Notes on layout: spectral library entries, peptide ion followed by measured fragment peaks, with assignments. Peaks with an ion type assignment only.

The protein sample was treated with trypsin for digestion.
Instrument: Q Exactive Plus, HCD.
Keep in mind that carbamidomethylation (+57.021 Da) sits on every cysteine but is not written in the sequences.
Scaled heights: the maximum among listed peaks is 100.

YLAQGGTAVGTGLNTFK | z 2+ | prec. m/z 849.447
120.081(45)[imm F] 129.102(49)[y1-H2O] 130.086(26)[y1-NH3] 136.076(100)[imm Y] 147.113(35)[y1] 158.092(10)[internal QG-CO] 185.128(6)[internal LA] 186.089(6)[internal QG] 198.087(8)[internal NT-H2O] 200.103(10)[internal AQ]
216.098(6)[internal NT] 249.159(92)[a2] 277.154(73)[b2] 294.179(11)[y2] 311.170(6)[internal LNT-H2O] 329.182(8)[internal LNT] 348.192(11)[b3] 476.250(7)[b4] 509.272(24)[y4] 666.847(6)[y14-H2O++]
679.372(8)[y6] 780.421(7)[y7] 837.444(67)[y8] 936.508(28)[y9] 1007.548(12)[y10] 1165.630(10)[y12] 1222.649(49)[y13]
Estimated confidence: secure